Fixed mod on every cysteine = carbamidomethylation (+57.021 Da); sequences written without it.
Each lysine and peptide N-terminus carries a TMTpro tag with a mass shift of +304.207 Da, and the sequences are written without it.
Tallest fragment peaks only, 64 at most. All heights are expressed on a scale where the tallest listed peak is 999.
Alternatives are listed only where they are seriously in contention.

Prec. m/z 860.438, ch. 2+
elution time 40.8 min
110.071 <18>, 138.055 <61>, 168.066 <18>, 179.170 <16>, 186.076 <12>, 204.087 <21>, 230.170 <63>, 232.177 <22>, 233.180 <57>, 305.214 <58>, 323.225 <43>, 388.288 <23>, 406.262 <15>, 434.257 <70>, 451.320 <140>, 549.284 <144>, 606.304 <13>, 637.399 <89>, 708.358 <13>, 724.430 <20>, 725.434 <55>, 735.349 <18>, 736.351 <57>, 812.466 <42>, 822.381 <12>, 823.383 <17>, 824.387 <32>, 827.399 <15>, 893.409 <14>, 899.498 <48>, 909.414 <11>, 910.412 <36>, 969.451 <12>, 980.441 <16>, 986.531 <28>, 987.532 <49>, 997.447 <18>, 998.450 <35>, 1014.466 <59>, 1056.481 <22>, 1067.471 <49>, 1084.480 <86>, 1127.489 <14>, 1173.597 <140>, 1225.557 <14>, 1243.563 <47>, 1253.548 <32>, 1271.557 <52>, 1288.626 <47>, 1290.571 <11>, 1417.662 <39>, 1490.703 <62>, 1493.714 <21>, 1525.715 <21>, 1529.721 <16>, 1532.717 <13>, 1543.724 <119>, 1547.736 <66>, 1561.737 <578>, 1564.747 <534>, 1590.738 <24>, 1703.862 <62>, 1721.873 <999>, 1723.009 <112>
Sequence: EN[+0.9840]GESSSSWK, 90%
Theoretical neutral mass: 1718.8608 Da; Share of listed intensity explained: 13%; Cleavages seen: 9 of 9; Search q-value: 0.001; Source protein: calcium/calmodulin-dependent protein kinase (Camk1d, A6JLY7); Taxon: Rattus norvegicus; Measured neutral mass: 1718.861 Da
Assigned peaks:
549.28 → b2
451.32 → y1
637.40 → y2
434.26 → b1
305.21 → tag ion
724.43 → y3
735.35 → b4
406.26 → a1
606.30 → b3
822.38 → b5
909.41 → b6

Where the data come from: Taxon: Rattus norvegicus. Experimental condition: material: hippocampus; time: aged (70 weeks old at start); tmt mix: ethanol gavage and water gavage rats; fraction: 16. The enzyme used for digestion was trypsin. Recorded on Q Exactive HF.